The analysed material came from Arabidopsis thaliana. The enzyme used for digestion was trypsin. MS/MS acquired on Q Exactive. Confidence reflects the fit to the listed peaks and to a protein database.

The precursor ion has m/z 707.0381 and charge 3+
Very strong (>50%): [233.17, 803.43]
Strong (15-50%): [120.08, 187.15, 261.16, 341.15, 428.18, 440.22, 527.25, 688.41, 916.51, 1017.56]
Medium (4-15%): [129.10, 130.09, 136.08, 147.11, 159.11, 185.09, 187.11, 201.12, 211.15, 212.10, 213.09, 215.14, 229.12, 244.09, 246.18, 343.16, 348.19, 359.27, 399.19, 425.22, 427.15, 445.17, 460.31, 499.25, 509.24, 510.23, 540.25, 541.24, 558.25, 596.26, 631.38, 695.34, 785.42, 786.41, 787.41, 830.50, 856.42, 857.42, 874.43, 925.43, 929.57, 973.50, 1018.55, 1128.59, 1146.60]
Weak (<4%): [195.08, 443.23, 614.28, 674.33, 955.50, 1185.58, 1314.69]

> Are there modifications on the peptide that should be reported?
No, nothing to report.

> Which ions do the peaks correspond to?
120.08: immonium F | 129.10: y1-H2O | 130.09: y1-NH3 | 147.11: y1 | 159.11: internal-VS-CO | 185.09: internal-SP | 187.11: internal-VS | 187.15: internal-TI-CO | 201.12: internal-IS | 212.10: internal-PN | 215.14: internal-TI | 229.12: internal-EV | 233.17: a2 | 244.09: internal-NE | 246.18: y2 | 261.16: b2 | 341.15: internal-PNE | 348.19: b3 | 359.27: y3 | 428.18: internal-SPNE | 440.22: internal-PNEV | 460.31: y4 | 527.25: internal-PNEVS | 631.38: y6 | 785.42: y8-H2O | 786.41: y8-NH3 | 787.41: b7 | 803.43: y8 | 856.42: b8-H2O | 857.42: b8-NH3 | 874.43: b8 | 916.51: y9 | 973.50: b9 | 1017.56: y10 | 1128.59: y11-H2O | 1146.60: y11 | 1185.58: b11-H2O | 1314.69: y13-H2O

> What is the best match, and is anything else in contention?
FISPNEVSVETIDGGNTIVK
Est. probability: 99%

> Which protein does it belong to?
Dihydrolipoyl dehydrogenase 1, mitochondrial (LPD1, Q9M5K3), residues 157 to 176 (shared; other genes: 1).

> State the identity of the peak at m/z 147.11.
The peak at m/z 147.11 belongs to y1, i.e. the last residue (K), charge 1+.